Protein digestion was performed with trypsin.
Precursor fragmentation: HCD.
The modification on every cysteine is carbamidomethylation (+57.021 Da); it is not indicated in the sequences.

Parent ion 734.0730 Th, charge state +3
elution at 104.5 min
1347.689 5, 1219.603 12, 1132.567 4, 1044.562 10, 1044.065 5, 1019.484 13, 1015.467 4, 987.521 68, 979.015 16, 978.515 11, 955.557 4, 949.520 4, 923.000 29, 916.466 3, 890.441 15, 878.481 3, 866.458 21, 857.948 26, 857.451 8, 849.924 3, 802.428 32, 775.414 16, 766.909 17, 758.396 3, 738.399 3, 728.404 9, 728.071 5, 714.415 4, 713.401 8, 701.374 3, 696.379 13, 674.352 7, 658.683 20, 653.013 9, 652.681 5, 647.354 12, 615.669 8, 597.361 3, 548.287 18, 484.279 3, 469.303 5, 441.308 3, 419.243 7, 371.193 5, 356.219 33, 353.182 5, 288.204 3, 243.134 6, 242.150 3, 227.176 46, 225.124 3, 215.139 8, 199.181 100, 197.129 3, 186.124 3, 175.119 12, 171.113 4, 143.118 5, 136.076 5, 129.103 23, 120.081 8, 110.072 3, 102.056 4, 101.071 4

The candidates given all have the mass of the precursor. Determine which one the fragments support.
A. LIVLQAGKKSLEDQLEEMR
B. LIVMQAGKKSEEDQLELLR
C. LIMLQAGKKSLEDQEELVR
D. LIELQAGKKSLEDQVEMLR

LIELQAGKKSLEDQVEMLR, listed as D. Matches (b and y ions) = 4 for A, 6 for B, 4 for C and 24 for D.

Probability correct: 99%
Peak identities: {"101.071": "Q immonium", "102.056": "E immonium", "175.119": "y1", "186.124": "int(GK)", "199.181": "a2", "215.139": "int(IE-CO)", "225.124": "int(IE-H2O)", "227.176": "b2", "242.150": "int(LQ)", "243.134": "int(IE)", "288.204": "y2", "353.182": "int(ELQ-H2O)", "356.219": "b3", "371.193": "int(ELQ)", "419.243": "y3", "441.308": "a4", "469.303": "b4", "484.279": "int(IELQ)", "548.287": "y4", "597.361": "b5", "615.669": "y16^3", "647.354": "y5", "658.683": "y17^3", "674.352": "y11^2", "696.379": "y18^3", "713.401": "b13^2", "728.071": "parent-H2O^3", "728.404": "parent-NH3^3", "738.399": "y12^2", "766.909": "y13^2", "775.414": "y6", "802.428": "y14^2", "857.451": "y15-H2O^2", "857.948": "y15-NH3^2", "866.458": "y15^2", "890.441": "y7", "923.000": "y16^2", "978.515": "y17-H2O^2", "979.015": "y17-NH3^2", "987.521": "y17^2", "1019.484": "y8", "1044.065": "y18^2", "1044.562": "y18^2 isotope", "1132.567": "y9", "1219.603": "y10", "1347.689": "y11"}